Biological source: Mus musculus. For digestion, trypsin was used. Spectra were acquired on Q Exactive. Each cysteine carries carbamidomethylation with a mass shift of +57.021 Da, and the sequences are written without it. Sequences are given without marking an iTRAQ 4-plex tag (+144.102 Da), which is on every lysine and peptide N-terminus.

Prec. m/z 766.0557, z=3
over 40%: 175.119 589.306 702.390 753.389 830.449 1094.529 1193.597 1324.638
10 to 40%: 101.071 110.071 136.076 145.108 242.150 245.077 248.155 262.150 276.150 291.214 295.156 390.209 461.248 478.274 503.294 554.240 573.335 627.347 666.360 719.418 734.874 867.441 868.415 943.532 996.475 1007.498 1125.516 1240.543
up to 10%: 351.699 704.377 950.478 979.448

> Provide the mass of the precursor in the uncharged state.
Result 2295.145 Da; calc: (m/z − 1.00728) × 3.

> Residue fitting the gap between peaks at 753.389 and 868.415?
A difference of 115.026 is observed; it matches aspartate (D), residue mass 115.027.

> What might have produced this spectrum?
TSQQLQLIDEQDSYIQSR, probability 0.99

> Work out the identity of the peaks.
589.31  b4
830.45  b6
753.39  y6
702.39  b5
175.12  y1
461.25  b3
868.42  y7
136.08  Y immonium
1240.54  y10
145.11  whole tag
390.21  y3
503.29  y4
943.53  b7
996.48  y8
262.15  y2
1125.52  y9
242.15  int QL
101.07  Q immonium
245.08  int DE
666.36  y5
979.45  y8-NH3

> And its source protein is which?
Syntaxin-5 (Stx5, Q8K1E0), residues 252 to 269 (not unique: other genes encoding it, 1).

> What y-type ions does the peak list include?
y1, y2, y3, y4, y5, y6, y7, y8, y9 and y10.

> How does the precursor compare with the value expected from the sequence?
A theoretical m/z of 766.0561 puts the error at -0.5 ppm.